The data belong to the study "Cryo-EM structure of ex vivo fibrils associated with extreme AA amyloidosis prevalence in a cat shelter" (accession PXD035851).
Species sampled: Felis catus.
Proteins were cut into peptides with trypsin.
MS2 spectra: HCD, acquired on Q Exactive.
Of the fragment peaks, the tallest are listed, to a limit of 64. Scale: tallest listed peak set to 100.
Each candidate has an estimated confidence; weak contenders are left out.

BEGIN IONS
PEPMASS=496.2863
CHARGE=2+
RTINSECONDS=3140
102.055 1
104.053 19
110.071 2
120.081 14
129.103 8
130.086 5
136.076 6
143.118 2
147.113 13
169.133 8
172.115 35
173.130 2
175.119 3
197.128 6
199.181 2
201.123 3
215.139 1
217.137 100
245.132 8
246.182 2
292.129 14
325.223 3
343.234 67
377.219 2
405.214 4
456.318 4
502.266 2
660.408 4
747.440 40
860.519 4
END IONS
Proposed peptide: MISGFIPVK
Match probability: 99%
PTMs: none
Molecular formula: C47H78N10O11S
Share of listed intensity explained: 85%
Bond coverage: 7 of 8
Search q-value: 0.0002
From protein: Pregnancy zone protein-like (PZP, A0ABI7YCX2)
Residues: 1394-1402
Organism: Felis catus
Order not fixed by the main ion series: G4-F5
Annotated peaks: 147.113: y1+, 246.182: y2+, 343.234: y3+, 456.318: y4+, 660.408: y6+, 747.440: y7+, 860.519: y8+, 245.132: b2+, 129.103: y1-H2O+, 130.086: y1-NH3+, 325.223: y3-H2O+, 217.137: a2+, 169.133: PV-CO internal, 173.130: IS-CO internal, 197.128: PV internal, 201.123: IS internal, 292.129: SGF internal, 405.214: ISGF internal, 104.053: immonium M, 120.081: immonium F